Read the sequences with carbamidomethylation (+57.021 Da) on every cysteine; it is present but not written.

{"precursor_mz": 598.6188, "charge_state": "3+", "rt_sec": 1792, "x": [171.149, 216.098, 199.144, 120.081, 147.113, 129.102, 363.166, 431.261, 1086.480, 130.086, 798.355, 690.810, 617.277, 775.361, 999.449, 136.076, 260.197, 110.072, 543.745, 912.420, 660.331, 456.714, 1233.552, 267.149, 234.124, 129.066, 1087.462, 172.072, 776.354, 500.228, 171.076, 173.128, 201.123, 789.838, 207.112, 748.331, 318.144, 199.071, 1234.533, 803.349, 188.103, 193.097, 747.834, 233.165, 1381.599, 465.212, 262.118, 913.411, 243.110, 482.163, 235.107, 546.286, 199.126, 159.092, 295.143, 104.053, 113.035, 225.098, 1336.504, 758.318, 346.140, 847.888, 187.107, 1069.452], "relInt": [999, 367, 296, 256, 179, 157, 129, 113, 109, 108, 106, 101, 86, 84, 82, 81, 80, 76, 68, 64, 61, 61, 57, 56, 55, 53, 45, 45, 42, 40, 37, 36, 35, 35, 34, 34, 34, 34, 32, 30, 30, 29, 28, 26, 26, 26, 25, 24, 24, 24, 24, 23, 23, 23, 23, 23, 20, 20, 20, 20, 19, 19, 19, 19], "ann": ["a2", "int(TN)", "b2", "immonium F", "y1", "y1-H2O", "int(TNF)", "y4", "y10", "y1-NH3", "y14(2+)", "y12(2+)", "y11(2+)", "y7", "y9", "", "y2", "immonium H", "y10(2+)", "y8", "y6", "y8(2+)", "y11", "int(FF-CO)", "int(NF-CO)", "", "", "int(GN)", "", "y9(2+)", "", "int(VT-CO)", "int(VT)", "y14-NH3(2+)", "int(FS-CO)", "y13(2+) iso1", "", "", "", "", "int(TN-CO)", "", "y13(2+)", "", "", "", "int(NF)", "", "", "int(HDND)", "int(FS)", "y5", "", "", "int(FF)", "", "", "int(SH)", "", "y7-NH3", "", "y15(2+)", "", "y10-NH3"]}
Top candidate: VVTNFFSSHDNDGNLK, 0.99
Chemical formula: C78H116N22O27; Calculated mass: 1792.8380 Da; Precursor mass error: -1.9 ppm; Backbone bonds with an ion: 14 of 15; Measured neutral mass: 1792.835 Da

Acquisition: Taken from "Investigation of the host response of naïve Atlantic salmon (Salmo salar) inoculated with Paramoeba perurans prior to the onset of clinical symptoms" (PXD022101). Species sampled: Salmo salar. Conditions of this sample: material: blood serum. Proteins were proteolysed with trypsin. Tandem mass spectra were obtained on Q Exactive by means of HCD fragmentation.